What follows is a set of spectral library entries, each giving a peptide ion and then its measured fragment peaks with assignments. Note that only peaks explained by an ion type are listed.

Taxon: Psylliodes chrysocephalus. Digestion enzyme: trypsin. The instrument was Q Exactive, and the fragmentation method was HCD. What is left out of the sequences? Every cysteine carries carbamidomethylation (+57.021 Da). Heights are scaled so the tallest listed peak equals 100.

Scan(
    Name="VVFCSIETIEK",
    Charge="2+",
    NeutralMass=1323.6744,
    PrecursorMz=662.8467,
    peak_list=[
    (102.06,7,"imm. E"),
    (120.08,45,"imm. F"),
    (129.10,11,"y1-H2O"),
    (130.09,4,"y1-NH3"),
    (147.11,13,"y1"),
    (171.15,100,"a2"),
    (199.14,62,"b2"),
    (258.14,6,"y2-H2O"),
    (276.16,7,"y2"),
    (346.21,7,"b3"),
    (389.24,5,"y3"),
    (490.28,8,"y4"),
    (555.27,4,"y9-NH3++"),
    (563.77,12,"y9++"),
    (619.33,11,"y5"),
    (732.42,10,"y6"),
    (819.45,48,"y7"),
    (979.48,35,"y8"),
    (1126.55,53,"y9")
]
)
Conf.: almost certain, 99%

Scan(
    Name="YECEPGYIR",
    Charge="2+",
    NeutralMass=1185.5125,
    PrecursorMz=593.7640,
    peak_list=[
    (86.10,28,"imm. L/I"),
    (102.06,5,"imm. E"),
    (133.04,17,"imm. C(cam)"),
    (136.08,100,"imm. Y"),
    (175.12,18,"y1"),
    (249.16,18,"YI-CO internal"),
    (262.08,12,"EC-CO internal"),
    (265.12,55,"a2"),
    (272.07,8,"EC-H2O internal"),
    (277.15,8,"YI internal"),
    (288.20,11,"y2"),
    (290.08,15,"EC internal"),
    (293.11,33,"b2"),
    (303.17,11,"y5++"),
    (334.17,9,"GYI internal"),
    (453.14,9,"b3"),
    (508.29,3,"y4"),
    (605.34,96,"y5"),
    (734.38,19,"y6"),
    (894.41,55,"y7"),
    (1023.45,10,"y8")
]
)
Conf.: almost certain, 99%

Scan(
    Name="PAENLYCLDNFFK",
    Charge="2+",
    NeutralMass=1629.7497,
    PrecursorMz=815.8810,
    peak_list=[
    (120.08,54,"imm. F"),
    (129.10,42,"y1-H2O"),
    (130.09,27,"y1-NH3"),
    (136.08,39,"imm. Y"),
    (141.10,65,"a2"),
    (147.11,41,"y1"),
    (169.10,74,"b2"),
    (201.12,13,"LD-CO internal"),
    (228.13,9,"NL internal"),
    (229.12,10,"LD internal"),
    (244.09,18,"EN internal"),
    (294.18,36,"y2"),
    (298.14,58,"b3"),
    (357.17,12,"ENL internal"),
    (395.16,25,"b4-NH3"),
    (412.18,58,"b4"),
    (441.25,14,"y3"),
    (497.27,34,"a5"),
    (508.24,19,"b5-NH3"),
    (525.27,45,"b5"),
    (555.29,37,"y4"),
    (670.32,27,"y5"),
    (688.33,14,"b6"),
    (783.40,22,"y6"),
    (807.37,17,"p-NH3++"),
    (926.42,10,"y7-NH3"),
    (943.43,70,"y7"),
    (1106.49,100,"y8"),
    (1219.58,29,"y9"),
    (1333.62,31,"y10"),
    (1462.66,28,"y11"),
    (1533.71,18,"y12")
]
)
Conf.: almost certain, 99%